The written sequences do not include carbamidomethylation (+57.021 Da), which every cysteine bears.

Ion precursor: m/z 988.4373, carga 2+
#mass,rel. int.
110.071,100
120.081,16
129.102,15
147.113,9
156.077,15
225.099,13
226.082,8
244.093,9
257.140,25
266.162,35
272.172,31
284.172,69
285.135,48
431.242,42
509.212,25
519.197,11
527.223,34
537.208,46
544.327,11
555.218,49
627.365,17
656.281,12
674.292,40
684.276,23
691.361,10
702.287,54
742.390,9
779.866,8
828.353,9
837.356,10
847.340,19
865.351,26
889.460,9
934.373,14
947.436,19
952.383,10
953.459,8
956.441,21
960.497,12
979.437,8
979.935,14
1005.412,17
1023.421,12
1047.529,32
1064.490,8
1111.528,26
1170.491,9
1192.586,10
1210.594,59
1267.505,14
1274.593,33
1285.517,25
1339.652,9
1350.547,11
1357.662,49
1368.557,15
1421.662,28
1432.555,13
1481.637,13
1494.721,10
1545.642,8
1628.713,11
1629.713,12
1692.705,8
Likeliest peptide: ENSSHFYSAFDM(+15.99)IFHK, probability 0.99
Mods: oxidation on M12
Formula: C90H122N22O27S
Monoisotopic mass: 1974.8570 Da
Mass error: +1.5 ppm
Fragment matches:
- 110.071: H immonium
- 284.172: y2
- 1210.594: y10-CH4SO
- 702.287: b6
- 1357.662: y11-CH4SO
- 555.218: b5
- 285.135: int HF
- 537.208: b5-H2O
- 431.242: y3
- 674.292: a6
- 266.162: y2-H2O
- 527.223: a5
- 1274.593: y10
- 1047.529: y9-CH4SO
- 1421.662: y11
- 1111.528: y9
- 865.351: b7
- 1285.517: b11
- 257.140: int HF-CO
- 684.276: b6-H2O
- 956.441: prec-CH4SO²⁺
- 847.340: b7-H2O
- 1005.412: b9-H2O
- 627.365: y5-CH4SO
- 120.081: F immonium
- 1368.557: b12-CH4SO
- 129.102: y1-H2O
- 1267.505: b11-H2O
- 934.373: b8-H2O
- 979.935: prec-NH3²⁺
- 225.099: int SH
- 1481.637: b13-CH4SO
- 1432.555: b12
- 1629.713: y13-NH3 iso1
- 960.497: y8-CH4SO
- 1023.421: b9
- 544.327: y4
- 1628.713: y13-NH3
- 952.383: b8
- 691.361: y5
- 837.356: a7
- 1494.721: y12-CH4SO
- 1170.491: b10
- 742.390: y6-CH4SO
- 244.093: b2
- 889.460: y7-CH4SO
- 147.113: y1
- 1692.705: b14
- 226.082: b2-H2O
- 1545.642: b13
- 779.866: y12²⁺
- 953.459: y7
- 979.437: prec-H2O²⁺

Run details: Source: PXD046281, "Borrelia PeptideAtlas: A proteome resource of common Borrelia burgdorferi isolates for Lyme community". Derived from Borreliella burgdorferi. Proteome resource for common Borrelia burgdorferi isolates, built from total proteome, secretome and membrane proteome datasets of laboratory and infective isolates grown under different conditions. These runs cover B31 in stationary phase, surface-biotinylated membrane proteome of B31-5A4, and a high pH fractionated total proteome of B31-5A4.